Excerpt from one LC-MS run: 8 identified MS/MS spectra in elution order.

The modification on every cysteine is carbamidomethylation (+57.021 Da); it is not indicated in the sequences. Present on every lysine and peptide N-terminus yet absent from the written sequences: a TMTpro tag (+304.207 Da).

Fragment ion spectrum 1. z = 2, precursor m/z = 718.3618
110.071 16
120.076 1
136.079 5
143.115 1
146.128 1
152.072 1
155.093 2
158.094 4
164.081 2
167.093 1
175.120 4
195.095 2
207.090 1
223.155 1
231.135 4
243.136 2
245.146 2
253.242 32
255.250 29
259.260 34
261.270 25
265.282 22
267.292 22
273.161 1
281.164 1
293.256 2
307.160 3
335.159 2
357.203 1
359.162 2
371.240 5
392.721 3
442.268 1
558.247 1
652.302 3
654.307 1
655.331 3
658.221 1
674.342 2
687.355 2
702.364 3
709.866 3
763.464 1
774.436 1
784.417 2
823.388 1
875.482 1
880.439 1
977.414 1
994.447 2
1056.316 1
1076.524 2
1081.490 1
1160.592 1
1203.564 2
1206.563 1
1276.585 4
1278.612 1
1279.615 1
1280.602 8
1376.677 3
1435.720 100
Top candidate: HNVEYEQGR [probable]
Intensity explained: 35%; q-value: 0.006
Peak labels:
m/z 175.120: y1
m/z 652.302: y5
m/z 994.447: y8
m/z 442.268: b1
m/z 784.417: b4
m/z 392.721: b4(2+)
m/z 1076.524: b6
m/z 158.094: y1-NH3
m/z 977.414: y8-NH3
m/z 1435.720: p
m/z 110.071: immonium H

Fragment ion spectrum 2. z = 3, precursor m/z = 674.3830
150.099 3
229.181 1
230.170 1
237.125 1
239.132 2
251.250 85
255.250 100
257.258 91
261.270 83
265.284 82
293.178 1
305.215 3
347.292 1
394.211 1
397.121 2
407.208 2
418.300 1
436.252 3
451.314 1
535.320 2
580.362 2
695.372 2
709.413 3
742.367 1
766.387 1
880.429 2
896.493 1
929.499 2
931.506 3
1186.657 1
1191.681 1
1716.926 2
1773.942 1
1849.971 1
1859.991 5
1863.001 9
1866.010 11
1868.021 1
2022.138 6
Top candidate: MVCANKEEK [probable]
Intensity explained: 3%; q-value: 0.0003
Peak labels:
m/z 451.314: y1
m/z 580.362: y2
m/z 436.252: b1
m/z 535.320: b2
m/z 766.387: b4
m/z 880.429: b5
m/z 305.215: tag ion

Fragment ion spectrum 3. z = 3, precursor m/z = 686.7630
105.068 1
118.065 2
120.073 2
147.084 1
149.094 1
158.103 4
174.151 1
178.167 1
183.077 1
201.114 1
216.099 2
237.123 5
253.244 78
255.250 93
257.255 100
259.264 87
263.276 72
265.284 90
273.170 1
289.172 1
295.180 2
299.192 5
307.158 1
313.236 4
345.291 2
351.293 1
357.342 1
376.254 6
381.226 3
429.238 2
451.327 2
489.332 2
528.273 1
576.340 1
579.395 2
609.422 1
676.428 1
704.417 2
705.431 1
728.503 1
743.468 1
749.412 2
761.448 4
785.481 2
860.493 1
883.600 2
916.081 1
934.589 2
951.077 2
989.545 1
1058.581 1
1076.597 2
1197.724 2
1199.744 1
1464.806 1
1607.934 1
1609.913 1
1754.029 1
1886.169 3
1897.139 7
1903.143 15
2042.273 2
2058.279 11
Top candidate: AISQGVESVKK [probable]
Intensity explained: 6%; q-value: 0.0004
Peak labels:
m/z 451.327: y1
m/z 785.481: y9(2+)
m/z 376.254: b1
m/z 489.332: b2
m/z 704.417: b4
m/z 761.448: b5
m/z 989.545: b7
m/z 1076.597: b8
m/z 1607.934: b10
m/z 1058.581: b8-H2O
m/z 676.428: a4
m/z 2058.279: p

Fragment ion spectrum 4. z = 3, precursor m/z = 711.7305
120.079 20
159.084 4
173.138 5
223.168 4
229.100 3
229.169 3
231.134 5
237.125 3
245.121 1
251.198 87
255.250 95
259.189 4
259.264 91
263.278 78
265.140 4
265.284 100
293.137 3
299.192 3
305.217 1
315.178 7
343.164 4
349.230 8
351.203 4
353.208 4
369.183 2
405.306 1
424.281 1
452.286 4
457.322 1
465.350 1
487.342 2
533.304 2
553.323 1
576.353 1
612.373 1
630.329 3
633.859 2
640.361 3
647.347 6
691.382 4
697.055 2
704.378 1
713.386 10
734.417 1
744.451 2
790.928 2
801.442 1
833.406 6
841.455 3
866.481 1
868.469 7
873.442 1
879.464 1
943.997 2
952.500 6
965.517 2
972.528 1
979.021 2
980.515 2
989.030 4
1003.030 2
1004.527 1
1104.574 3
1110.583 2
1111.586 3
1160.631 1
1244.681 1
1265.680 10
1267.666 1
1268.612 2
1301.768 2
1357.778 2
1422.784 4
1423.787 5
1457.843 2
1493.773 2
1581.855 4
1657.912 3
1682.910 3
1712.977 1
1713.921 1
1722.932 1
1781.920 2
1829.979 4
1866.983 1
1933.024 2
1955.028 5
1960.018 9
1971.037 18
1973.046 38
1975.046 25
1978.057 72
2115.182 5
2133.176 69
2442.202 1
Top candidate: FTSLDKGENGTLSR [probable]
Intensity explained: 15%; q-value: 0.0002
Peak labels:
m/z 533.304: y5
m/z 647.347: y6
m/z 833.406: y8
m/z 790.928: y12(2+)
m/z 841.455: y13(2+)
m/z 452.286: b1
m/z 553.323: b2
m/z 640.361: b3
m/z 868.469: b5
m/z 1357.778: b7
m/z 1657.912: b10
m/z 245.121: y2-NH3
m/z 630.329: y6-NH3
m/z 315.178: y6-H2O(2+)
m/z 424.281: a1
m/z 612.373: a3
m/z 2133.176: p
m/z 120.079: immonium F

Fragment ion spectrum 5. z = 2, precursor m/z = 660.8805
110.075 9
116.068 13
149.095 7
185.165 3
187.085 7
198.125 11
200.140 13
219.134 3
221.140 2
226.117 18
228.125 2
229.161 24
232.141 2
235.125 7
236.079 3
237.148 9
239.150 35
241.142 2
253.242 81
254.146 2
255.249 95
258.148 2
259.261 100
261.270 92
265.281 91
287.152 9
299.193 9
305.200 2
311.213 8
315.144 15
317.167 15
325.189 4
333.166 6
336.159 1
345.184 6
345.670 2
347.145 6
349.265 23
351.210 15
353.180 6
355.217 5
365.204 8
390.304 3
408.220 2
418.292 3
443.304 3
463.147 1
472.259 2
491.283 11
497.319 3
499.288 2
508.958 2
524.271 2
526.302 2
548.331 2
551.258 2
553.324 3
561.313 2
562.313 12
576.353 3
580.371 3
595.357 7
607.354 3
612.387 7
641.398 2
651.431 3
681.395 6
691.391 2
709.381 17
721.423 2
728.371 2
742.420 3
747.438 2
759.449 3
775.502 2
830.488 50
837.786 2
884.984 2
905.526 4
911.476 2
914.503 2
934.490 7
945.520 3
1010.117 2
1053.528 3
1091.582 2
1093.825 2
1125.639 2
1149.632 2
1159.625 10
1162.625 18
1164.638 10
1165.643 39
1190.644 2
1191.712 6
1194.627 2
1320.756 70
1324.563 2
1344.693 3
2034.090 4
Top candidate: ADAFPQVLR [probable]
Intensity explained: 17%; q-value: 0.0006
Peak labels:
m/z 612.387: y5
m/z 759.449: y6
m/z 830.488: y7
m/z 945.520: y8
m/z 491.283: b2
m/z 562.313: b3
m/z 709.381: b4
m/z 934.490: b6
m/z 497.319: y4-H2O
m/z 595.357: y5-NH3
m/z 742.420: y6-NH3
m/z 1320.756: p

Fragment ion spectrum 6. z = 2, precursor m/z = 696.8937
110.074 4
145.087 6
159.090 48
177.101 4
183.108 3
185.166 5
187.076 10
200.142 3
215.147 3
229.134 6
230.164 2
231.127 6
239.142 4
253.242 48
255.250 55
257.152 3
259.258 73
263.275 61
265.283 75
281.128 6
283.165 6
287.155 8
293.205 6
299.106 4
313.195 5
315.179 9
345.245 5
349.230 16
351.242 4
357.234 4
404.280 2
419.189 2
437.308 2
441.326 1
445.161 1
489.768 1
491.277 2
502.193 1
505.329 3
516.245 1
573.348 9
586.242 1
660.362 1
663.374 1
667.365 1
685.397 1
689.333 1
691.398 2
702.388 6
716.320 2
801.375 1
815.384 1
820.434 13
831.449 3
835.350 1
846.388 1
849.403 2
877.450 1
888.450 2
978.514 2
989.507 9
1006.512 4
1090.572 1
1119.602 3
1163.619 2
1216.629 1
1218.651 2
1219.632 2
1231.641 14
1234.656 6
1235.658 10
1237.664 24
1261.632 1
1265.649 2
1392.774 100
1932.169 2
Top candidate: VTGEEWLVR [probable]
Intensity explained: 28%; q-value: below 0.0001
Peak labels:
m/z 573.348: y4
m/z 702.388: y5
m/z 831.449: y6
m/z 888.450: y7
m/z 989.507: y8
m/z 404.280: b1
m/z 505.329: b2
m/z 691.398: b4
m/z 820.434: b5
m/z 1006.512: b6
m/z 1119.602: b7
m/z 1218.651: b8
m/z 978.514: a6
m/z 1392.774: p
m/z 159.090: immonium W

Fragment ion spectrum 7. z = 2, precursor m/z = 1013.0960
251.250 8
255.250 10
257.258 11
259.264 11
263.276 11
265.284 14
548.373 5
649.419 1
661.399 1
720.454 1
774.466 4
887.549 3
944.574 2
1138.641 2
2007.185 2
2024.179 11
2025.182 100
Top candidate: DQLLLGPTYATPK [probable]
Intensity explained: 60%; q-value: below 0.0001
Peak labels:
m/z 548.373: y2
m/z 649.419: y3
m/z 720.454: y4
m/z 1138.641: y8
m/z 774.466: b4
m/z 887.549: b5
m/z 944.574: b6
m/z 2025.182: p

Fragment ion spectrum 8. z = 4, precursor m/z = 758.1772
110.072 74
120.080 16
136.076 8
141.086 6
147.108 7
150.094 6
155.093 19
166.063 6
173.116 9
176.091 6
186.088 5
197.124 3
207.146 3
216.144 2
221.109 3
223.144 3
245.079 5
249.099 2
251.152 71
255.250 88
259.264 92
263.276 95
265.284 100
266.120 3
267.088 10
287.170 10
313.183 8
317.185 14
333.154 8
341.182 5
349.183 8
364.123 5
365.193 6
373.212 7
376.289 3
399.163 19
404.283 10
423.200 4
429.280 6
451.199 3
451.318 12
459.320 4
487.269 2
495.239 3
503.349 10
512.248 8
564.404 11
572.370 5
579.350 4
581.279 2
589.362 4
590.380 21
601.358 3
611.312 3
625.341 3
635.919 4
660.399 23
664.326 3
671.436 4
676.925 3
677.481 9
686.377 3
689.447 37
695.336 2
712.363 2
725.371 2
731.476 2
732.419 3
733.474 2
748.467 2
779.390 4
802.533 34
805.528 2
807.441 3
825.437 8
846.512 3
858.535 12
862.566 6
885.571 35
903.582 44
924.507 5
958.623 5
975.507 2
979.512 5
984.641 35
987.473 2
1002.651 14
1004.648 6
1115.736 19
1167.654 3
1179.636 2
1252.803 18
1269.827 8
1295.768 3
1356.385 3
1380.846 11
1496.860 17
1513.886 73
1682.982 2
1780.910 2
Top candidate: VANAVVQNTEQGPNAEQLGQLLK [probable]
Intensity explained: 8%; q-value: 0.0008
Peak labels:
m/z 451.318: y1
m/z 564.404: y2
m/z 677.481: y3
m/z 862.566: y5
m/z 404.283: b1
m/z 589.362: b3
m/z 660.399: b4
m/z 858.535: b6
m/z 958.623: y6-NH3
m/z 1496.860: y11-H2O
m/z 1780.910: b15-NH3
m/z 376.289: a1

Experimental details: The sample comes from Cricetulus griseus. The sample: run type: fraction series; strain: CHO-K1 GS; material: cells; extract: tryptic peptides, high pH reversed-phase fraction; fraction: fraction 3. Digested with trypsin. MS instrument: timsTOF Pro.